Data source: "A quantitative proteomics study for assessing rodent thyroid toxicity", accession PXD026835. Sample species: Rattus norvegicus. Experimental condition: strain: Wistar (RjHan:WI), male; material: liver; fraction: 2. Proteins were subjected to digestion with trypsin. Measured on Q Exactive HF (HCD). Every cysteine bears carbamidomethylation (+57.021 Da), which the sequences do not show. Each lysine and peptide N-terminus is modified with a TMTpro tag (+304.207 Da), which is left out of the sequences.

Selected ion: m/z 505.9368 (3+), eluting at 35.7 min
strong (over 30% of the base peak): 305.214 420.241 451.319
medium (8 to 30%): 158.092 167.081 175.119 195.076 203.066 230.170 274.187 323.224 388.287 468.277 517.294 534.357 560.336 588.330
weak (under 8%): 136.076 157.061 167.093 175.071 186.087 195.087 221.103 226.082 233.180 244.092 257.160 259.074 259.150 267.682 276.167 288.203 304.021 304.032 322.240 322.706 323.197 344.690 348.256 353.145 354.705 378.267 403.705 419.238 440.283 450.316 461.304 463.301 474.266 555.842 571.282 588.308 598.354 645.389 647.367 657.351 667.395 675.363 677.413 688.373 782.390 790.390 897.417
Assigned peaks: cleaved tag (305.21), b1 (420.24), y1 (451.32), b2 (517.29), y2-64 (534.36), a3 (560.34), b3 (588.33), y2 (598.35), a4 (647.37), b4-18 (657.35), b4 (675.36), b5 (790.39)
Rank 1: DPASDQM[Oxidation]K
Reliability: 99%
Elemental formula: C51[13C]14H108N12[15N]4O22S | Precursor error: -0.7 ppm | Explained intensity: 46% | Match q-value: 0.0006